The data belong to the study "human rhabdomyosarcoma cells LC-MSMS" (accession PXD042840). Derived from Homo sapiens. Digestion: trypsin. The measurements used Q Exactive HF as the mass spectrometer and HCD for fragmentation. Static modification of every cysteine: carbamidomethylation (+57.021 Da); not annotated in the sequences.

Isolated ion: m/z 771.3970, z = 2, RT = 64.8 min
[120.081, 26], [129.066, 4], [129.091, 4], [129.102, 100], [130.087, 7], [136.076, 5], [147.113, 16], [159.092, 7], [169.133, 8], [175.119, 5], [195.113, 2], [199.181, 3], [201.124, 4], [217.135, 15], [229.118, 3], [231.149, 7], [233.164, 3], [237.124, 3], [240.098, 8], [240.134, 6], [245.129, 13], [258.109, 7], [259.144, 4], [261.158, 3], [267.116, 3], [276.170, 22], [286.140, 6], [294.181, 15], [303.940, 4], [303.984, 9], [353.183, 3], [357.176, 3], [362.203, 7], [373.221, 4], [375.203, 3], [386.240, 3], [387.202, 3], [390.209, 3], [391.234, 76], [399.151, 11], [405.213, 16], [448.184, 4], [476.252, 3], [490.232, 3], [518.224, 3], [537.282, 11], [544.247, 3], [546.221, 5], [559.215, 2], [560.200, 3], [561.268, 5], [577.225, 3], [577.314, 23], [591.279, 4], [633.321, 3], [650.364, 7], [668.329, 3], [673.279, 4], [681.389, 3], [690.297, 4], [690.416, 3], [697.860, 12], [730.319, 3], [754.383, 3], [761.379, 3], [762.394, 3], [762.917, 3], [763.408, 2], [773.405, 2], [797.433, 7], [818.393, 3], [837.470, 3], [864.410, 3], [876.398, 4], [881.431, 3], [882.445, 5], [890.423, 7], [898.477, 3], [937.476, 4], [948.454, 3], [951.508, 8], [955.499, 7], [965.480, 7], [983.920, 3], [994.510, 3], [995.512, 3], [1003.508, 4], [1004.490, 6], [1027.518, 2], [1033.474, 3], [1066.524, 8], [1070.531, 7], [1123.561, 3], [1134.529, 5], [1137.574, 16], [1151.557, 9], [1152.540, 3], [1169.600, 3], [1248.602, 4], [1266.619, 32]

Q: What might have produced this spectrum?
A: FKEAN(deam)NFLWPFK, 99%

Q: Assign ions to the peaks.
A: 147.113 [y1]; 294.181 [y2]; 391.234 [y3]; 577.314 [y4]; 837.470 [y6]; 951.508 [y7]; 1066.524 [y8]; 1137.574 [y9]; 1266.619 [y10]; 697.860 [y11²⁺]; 276.170 [b2]; 405.213 [b3]; 476.252 [b4]; 591.279 [b5]; 965.480 [b8]; 1151.557 [b9]; 1248.602 [b10]; 129.102 [y1-H2O]; 130.087 [y1-NH3]; 373.221 [y3-H2O]; 259.144 [b2-NH3]; 387.202 [b3-H2O]; 948.454 [b8-NH3]; 1134.529 [b9-NH3]; 937.476 [a8]; 1123.561 [a9]; 762.394 [prec-H2O²⁺]; 217.135 [int(PF-CO)]; 233.164 [int(FL-CO)]; 245.129 [int(PF)]; 261.158 [int(FL)]; 375.203 [int(NFL)]; 448.184 [int(AN(deam)NF)]; 490.232 [int(N(deam)NFL)]; 120.081 [F immonium]; 159.092 [W immonium]

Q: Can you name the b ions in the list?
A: b2, b3, b4, b5, b8, b9 and b10.

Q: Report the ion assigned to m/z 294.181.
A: That's y2 at m/z 294.181, in other words the last 2 residues (FK), charge 1+.

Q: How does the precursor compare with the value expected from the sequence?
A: Compared with the calculated m/z (771.3930), the error amounts to +5.2 ppm.